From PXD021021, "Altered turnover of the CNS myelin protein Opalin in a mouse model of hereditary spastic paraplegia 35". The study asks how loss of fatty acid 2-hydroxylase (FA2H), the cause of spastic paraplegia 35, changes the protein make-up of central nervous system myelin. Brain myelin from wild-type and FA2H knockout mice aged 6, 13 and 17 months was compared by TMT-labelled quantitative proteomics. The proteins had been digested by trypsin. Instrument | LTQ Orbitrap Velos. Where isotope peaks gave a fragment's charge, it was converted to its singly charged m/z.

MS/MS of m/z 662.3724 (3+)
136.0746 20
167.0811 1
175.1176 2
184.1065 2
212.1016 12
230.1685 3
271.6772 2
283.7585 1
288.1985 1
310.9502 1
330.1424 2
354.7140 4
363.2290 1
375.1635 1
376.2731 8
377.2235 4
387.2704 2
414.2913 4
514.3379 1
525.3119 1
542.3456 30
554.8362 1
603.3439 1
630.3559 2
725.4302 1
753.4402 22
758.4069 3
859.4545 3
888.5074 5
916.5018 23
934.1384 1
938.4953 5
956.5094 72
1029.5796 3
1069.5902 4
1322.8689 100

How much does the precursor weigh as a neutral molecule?
1984.095 Da, which is the difference m/z − 1.00728 multiplied by 3.

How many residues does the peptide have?
The peptide has 15 residues.

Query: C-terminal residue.
Residue: arginine (R).

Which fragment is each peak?
175.1176,y1 +R
288.1985,y2 +L
387.2704,y3 +V
630.3559,y5 +QD
758.4069,y6 +Q
859.4545,y7 +T
956.5094,y8 +P
1069.5902,y9 +I
414.2913,b2 +[TMT6plex]-IA
542.3456,b3 +Q
753.4402,b5 +PN
916.5018,b6 +Y
1029.5796,b7 +I
938.4953,y8-H2O
525.3119,b3-NH3
888.5074,a6
184.1065,internal PN-CO
212.1016,internal PN
375.1635,internal PNY
136.0746,imm(Y)
230.1685,tag ion

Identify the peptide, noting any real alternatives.
[TMT6plex]-IAQPNYIPTQQDVLR
Chance of being right: 99%
Competing matches: none